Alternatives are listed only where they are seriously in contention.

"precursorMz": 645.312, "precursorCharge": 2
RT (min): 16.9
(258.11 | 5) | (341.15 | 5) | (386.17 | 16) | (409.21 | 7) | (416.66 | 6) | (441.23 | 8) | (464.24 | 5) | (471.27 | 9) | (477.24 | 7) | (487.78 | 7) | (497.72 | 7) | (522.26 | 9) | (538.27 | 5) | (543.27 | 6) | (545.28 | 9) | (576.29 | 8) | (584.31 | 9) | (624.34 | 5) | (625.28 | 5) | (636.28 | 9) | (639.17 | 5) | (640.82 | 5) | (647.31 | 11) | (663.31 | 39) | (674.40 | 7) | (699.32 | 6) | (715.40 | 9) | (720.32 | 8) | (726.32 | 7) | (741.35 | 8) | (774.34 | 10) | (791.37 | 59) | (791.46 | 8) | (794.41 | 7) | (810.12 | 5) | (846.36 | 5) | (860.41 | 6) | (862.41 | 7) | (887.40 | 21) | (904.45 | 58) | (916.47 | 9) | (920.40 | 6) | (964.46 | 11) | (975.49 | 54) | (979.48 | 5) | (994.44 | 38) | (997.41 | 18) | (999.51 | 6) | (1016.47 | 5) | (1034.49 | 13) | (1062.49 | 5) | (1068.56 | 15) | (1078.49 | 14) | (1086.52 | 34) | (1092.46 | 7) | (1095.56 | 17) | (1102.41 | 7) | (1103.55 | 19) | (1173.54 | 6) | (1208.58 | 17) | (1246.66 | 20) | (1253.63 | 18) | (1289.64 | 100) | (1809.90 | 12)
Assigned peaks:
y5 663.31
y6 791.37
y7 904.45
y8 975.49
y9 1103.55
b4 386.17
y6-NH3 774.34
y9-NH3 1086.52
y9-H2O²⁺ 543.27
Best candidate: GEQALQDAW(ox)QK (70%)

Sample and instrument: For digestion, trypsin was used. Data acquired on timsTOF Pro.